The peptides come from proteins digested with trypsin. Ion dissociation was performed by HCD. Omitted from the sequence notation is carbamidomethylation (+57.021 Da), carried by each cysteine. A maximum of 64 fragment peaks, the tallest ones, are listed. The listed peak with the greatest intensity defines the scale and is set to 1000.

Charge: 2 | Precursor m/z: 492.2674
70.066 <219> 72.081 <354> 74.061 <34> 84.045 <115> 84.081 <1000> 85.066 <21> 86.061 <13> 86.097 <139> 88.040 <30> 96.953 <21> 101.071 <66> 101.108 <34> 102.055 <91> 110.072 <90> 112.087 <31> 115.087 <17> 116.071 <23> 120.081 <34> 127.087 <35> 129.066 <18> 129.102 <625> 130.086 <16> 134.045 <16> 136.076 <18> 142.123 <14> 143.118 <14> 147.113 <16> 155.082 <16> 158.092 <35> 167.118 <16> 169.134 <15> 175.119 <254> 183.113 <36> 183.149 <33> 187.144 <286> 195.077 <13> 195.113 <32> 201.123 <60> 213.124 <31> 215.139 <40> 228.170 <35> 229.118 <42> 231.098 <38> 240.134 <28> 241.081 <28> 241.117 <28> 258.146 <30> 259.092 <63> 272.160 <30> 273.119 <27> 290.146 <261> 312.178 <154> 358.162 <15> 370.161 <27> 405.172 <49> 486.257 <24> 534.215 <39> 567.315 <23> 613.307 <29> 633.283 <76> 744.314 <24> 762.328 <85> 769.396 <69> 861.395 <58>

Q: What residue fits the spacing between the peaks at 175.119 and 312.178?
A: The step is 137.059; histidine (H) has residue mass 137.059 and matches it.

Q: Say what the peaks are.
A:
y1 +R 175.119
y2 +H 312.178
y5 +SVD 613.307
y7 +GV 769.396
b2 +TI 215.139
b3 +G 272.160
y1-NH3 158.092
a1 74.061
a2 187.144
immonium V 72.081
immonium L/I 86.097
immonium D 88.040
immonium H 110.072
immonium R-NH3 112.087

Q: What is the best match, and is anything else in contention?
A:
#1 TIGVSVDHR, very high, 98%
Probable co-eluting peptide: KEEVKVEVEDDR/3 at m/z 492.25, with b2 258.146, y2 290.146, y3 405.172, b4 486.257, y4 534.215, y5 633.283, y6 762.328, y7 861.395